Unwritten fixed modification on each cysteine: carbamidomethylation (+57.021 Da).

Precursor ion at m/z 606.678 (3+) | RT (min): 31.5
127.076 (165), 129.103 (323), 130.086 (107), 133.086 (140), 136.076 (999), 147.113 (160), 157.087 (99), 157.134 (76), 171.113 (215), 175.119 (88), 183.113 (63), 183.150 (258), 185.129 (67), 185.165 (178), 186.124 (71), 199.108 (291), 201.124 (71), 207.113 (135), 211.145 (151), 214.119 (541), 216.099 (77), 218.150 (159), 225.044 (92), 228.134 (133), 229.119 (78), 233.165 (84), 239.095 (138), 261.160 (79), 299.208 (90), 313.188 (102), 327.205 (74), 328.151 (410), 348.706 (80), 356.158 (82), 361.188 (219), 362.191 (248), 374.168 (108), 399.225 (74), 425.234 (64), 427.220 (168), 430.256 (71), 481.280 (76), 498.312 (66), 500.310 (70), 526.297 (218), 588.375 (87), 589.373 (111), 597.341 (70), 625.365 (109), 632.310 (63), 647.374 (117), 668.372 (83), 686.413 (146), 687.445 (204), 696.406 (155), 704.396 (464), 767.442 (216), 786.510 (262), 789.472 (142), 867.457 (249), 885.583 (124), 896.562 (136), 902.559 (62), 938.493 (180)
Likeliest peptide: LGGVQAVAALAYGTNTIAK [99%]
PTMs: none | Calculated monoisotopic mass: 1817.0047 Da | Protein match: Histidinol dehydrogenase (hisD, A0A0K2G8J1) | Precursor neutral mass: 1817.012 Da
Marked peaks:
127.076 165 unassigned
129.103 323 y1-H2O
130.086 107 y1-NH3
133.086 140 unassigned
136.076 999 Y immonium
147.113 160 y1
157.087 99 unassigned
157.134 76 unassigned
171.113 215 b2
175.119 88 unassigned
183.113 63 unassigned
183.150 258 unassigned
185.129 67 unassigned
185.165 178 unassigned
186.124 71 unassigned
199.108 291 unassigned
201.124 71 y2-NH3
207.113 135 unassigned
211.145 151 unassigned
214.119 541 internal GGV
216.099 77 unassigned
218.150 159 y2
225.044 92 unassigned
228.134 133 b3
229.119 78 unassigned
233.165 84 unassigned
239.095 138 unassigned
261.160 79 unassigned
299.208 90 a4
313.188 102 internal AVAA
327.205 74 b4
328.151 410 unassigned
348.706 80 unassigned
356.158 82 unassigned
361.188 219 unassigned
362.191 248 unassigned
374.168 108 internal GTNT
399.225 74 unassigned
425.234 64 unassigned
427.220 168 unassigned
430.256 71 unassigned
481.280 76 unassigned
498.312 66 unassigned
500.310 70 unassigned
526.297 218 b6
588.375 87 unassigned
589.373 111 unassigned
597.341 70 unassigned
625.365 109 b7
632.310 63 unassigned
647.374 117 y6
668.372 83 unassigned
686.413 146 unassigned
687.445 204 unassigned
696.406 155 b8
704.396 464 y7
767.442 216 b9
786.510 262 unassigned
789.472 142 unassigned
867.457 249 y8
885.583 124 unassigned
896.562 136 unassigned
902.559 62 unassigned
938.493 180 y9

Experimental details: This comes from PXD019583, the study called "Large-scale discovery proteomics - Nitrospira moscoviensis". The biological material was derived from Nitrospira moscoviensis. Sample details: strain: M-1; genome: NZ_CP011801.1; material: cells; medium: NOB mineral salts medium with nitrite; setting: membrane bioreactor, steady state; extract: membrane protein fraction (DDM solubilised). Digestion: trypsin. MS instrument: Q Exactive.